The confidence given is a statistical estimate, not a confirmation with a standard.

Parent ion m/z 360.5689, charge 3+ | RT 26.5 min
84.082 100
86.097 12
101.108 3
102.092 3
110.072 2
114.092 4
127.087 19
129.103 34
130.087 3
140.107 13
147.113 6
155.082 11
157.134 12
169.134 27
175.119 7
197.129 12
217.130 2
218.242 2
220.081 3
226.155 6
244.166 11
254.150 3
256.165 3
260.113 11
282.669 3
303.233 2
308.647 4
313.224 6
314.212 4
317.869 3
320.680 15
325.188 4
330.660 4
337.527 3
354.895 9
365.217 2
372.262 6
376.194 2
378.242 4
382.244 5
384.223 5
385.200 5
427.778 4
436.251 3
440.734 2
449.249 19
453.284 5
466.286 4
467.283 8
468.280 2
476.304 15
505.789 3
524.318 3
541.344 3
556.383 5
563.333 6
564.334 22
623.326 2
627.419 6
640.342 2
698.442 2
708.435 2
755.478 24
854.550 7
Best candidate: KPVGAAK(+56.03)KPK
Reliability: 0.90
Chemical formula: C50H90N14O12; Monoisotopic mass: 1078.6863 Da; Bond coverage: 9 of 9; Protein: Histone H1.2 (H1-2, P16403); Location: 130-139; Species: Homo sapiens; Observed mass: 1078.685 Da; Residues whose order the peaks leave open: none
Interpreted peaks: {"147.113": "y(1)", "244.166": "y(2)", "372.262": "y(3)", "556.383": "y(4)", "627.419": "y(5)", "314.212": "y(5)++", "755.478": "y(7)", "378.242": "y(7)++", "854.550": "y(8)", "427.778": "y(8)++", "476.304": "y(9)++", "317.869": "y(9)+++", "226.155": "b(2)", "382.244": "b(4)", "453.284": "b(5)", "524.318": "b(6)", "708.435": "b(7)", "129.103": "y(1)-H2O", "130.087": "y(1)-NH3", "365.217": "b(4)-NH3", "436.251": "b(5)-NH3", "254.150": "b(6)-NH3++", "101.108": "a(1)", "354.895": "precursor-NH3+++", "325.188": "internal PVGA", "384.223": "internal GAAK(+56.03)", "84.082": "imm. K-NH3"}

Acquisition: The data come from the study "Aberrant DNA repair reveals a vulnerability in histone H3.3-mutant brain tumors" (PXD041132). Derived from Homo sapiens. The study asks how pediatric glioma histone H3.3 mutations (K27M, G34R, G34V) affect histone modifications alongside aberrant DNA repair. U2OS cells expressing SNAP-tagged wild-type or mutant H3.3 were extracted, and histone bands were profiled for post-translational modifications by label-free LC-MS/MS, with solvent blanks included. Recorded for this sample: strain: U2OS; material: cells (histone gel bands from total extract). The digestion used trypsin. Acquired on Q Exactive HF with HCD.